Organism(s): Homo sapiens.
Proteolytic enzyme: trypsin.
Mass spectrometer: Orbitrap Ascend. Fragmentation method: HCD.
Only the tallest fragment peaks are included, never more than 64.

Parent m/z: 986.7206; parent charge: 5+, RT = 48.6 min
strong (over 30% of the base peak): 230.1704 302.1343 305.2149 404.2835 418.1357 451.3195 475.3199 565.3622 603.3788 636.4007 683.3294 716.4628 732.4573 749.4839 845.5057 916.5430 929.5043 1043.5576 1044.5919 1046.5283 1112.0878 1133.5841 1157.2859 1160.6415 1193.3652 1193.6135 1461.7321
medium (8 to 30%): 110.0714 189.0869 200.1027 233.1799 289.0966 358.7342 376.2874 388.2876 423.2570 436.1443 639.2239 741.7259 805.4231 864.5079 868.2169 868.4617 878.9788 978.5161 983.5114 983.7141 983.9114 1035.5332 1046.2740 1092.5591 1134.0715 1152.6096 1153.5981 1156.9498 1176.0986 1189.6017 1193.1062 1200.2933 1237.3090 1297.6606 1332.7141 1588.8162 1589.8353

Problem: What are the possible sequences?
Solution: [TMTpro]-VAQLEAQC[Carbamidomethyl]QEPC[Carbamidomethyl]K[TMTpro]DTVQIHDITGK[TMTpro]DC[Carbamidomethyl]QDIANK[TMTpro], 99%

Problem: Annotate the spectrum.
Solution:
- 451.3195: y(1)
- 565.3622: y(2)
- 636.4007: y(3)
- 749.4839: y(4)
- 864.5079: y(5)
- 1152.6096: y(7)
- 878.9788: y(10) 2+
- 929.5043: y(11) 2+
- 1043.5576: y(13) 2+
- 1112.0878: y(14) 2+
- 741.7259: y(14) 3+
- 1156.9498: y(22) 3+
- 404.2835: b(1)
- 475.3199: b(2)
- 603.3788: b(3)
- 716.4628: b(4)
- 845.5057: b(5)
- 916.5430: b(6)
- 1044.5919: b(7)
- 1461.7321: b(10)
- 1133.5841: b(14) 2+
- 1297.6606: b(17) 2+
- 732.4573: y(4)-NH3
- 376.2874: a(1)
- 200.1027: internal AQ
- 289.0966: internal QC[Carbamidomethyl]
- 418.1357: internal C[Carbamidomethyl]QE
- 805.4231: internal PC[Carbamidomethyl]K[TMTpro]D
- 110.0714: H immonium
- 305.2149: whole tag
- 1157.2859: y(22) 3+ M+1

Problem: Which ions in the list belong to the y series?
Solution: y1, y2, y3, y4, y5, y7, y10, y11, y13, y14 and y22.